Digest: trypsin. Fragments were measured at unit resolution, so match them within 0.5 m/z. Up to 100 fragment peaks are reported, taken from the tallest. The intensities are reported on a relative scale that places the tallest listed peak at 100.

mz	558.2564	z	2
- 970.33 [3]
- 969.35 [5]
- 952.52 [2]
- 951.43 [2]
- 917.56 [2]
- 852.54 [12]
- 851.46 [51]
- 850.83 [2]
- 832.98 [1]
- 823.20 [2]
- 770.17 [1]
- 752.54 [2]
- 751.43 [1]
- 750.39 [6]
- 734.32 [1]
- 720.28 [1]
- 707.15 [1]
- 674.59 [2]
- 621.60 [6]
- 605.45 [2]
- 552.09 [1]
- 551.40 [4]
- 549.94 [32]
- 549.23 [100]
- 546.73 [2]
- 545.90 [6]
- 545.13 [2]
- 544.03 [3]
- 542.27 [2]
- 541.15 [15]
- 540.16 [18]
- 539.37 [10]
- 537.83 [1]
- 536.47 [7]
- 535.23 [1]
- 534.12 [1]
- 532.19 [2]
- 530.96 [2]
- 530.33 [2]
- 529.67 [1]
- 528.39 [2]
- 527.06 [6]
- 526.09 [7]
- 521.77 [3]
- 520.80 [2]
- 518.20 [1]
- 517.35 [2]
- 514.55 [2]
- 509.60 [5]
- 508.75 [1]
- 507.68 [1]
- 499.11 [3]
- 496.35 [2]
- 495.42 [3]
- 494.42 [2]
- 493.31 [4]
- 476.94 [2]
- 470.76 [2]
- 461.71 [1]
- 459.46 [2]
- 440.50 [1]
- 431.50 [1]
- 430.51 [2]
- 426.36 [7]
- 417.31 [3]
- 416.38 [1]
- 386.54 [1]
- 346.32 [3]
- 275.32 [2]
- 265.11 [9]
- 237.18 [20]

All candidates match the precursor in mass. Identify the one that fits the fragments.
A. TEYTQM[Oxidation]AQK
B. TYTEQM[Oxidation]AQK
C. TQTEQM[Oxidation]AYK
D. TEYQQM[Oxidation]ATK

Best fit: B
How many b and y ions match? 8 for A, 12 for B, 4 for C and 3 for D.

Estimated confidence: firm
Interpreted peaks: 237.18: a2, 265.11: b2, 275.32: y2, 346.32: y3, 426.36: y7^2, 493.31: y4, 494.42: y4 isotope, 549.23: precursor-H2O^2, 750.39: y6, 751.43: y6 isotope, 851.46: y7, 852.54: y7 isotope, 951.43: b8-H2O, 952.52: b8-NH3, 969.35: b8, 970.33: b8 isotope